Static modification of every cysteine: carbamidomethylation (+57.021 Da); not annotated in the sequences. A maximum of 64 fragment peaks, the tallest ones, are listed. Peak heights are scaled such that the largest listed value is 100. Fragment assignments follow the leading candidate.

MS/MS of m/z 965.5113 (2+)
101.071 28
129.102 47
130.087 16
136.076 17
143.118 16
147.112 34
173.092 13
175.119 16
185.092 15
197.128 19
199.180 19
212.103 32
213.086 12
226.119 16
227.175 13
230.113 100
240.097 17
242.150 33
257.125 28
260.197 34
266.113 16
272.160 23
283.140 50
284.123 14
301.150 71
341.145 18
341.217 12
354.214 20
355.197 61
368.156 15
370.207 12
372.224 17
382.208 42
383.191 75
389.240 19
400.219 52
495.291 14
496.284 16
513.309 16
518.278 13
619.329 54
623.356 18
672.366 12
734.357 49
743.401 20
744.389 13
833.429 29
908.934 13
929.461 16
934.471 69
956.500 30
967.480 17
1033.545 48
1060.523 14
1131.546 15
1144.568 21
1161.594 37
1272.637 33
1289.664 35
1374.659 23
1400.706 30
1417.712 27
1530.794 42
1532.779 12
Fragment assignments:
y1 +K: 147.11
y2 +L: 260.20
y3 +E: 389.24
y4 +E: 518.28
y5 +T: 619.33
y6 +N(deam): 734.36
y7 +V: 833.43
y8 +T: 934.47
y9 +V: 1033.55
y10 +Q: 1161.59
y11 +Q: 1289.66
y12 +Q: 1417.71
y13 +L: 1530.79
b2 +QT: 230.11
b3 +A: 301.15
b4 +V: 400.22
b5 +L: 513.31
y1-H2O: 129.10
y1-NH3: 130.09
y10-NH3: 1144.57
y11-NH3: 1272.64
y12-NH3: 1400.71
b2-H2O: 212.10
b2-NH3: 213.09
b3-H2O: 283.14
b3-NH3: 284.12
b4-H2O: 382.21
b4-NH3: 383.19
b5-H2O: 495.29
b5-NH3: 496.28
b6-H2O: 623.36
a1: 101.07
a4: 372.22
parent-H2O(2+): 956.50
internal TA: 173.09
internal LQ: 242.15
internal QQ: 257.13
internal TAV: 272.16
internal VLQ: 341.22
internal LQQ: 370.21
Possible identities:
1) QTAVLQQQVTVN(deam)TEELK (0.99)
Mods: deamidation on N12; Formula: C82H140N22O31; Calculated monoisotopic mass: 1929.0055 Da; Protein: Keratin, type I cytoskeletal 20 (KRT20, P35900); Residues: 264-280; Measured neutral mass: 1929.008 Da; Residues the ladder does not order: Q1-T2

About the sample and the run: Sample from Homo sapiens. Conditions of this sample: run type: fraction series; strain: MHCC97H; material: cells; health: hepatocellular carcinoma; method: Q Exactive, data-dependent LC-MS/MS. Which fragmentation method? HCD.